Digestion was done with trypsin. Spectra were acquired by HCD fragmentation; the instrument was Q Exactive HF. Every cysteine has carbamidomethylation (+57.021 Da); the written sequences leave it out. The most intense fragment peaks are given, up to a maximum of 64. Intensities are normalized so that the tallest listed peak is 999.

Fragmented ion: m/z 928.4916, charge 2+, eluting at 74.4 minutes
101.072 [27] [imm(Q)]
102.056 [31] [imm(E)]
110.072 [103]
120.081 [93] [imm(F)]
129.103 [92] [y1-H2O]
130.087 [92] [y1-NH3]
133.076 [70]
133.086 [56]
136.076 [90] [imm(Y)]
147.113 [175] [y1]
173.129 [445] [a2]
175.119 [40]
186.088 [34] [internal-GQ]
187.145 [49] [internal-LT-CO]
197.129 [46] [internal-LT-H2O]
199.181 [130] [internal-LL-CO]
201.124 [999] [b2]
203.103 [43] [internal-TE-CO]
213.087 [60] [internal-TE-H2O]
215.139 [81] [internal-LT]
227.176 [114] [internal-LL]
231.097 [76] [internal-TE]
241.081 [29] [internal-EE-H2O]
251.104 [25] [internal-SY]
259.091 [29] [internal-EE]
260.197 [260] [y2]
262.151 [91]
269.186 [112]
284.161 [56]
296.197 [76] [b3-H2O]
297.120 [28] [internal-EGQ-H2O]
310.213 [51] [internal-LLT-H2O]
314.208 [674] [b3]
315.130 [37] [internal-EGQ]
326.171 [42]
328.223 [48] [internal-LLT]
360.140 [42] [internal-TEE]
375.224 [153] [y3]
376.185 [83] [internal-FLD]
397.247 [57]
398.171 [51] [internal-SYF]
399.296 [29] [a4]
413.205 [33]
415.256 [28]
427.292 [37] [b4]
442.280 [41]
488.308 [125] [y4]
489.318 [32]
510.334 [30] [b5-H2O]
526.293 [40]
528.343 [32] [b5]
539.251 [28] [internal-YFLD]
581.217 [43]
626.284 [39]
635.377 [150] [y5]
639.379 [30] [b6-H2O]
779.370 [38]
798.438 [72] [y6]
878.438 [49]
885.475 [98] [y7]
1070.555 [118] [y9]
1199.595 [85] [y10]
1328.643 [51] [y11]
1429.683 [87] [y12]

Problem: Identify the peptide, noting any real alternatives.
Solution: SLLLTEEGQSYFLDIK
Match probability: 0.99

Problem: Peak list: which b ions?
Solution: b2, b3, b4 and b5.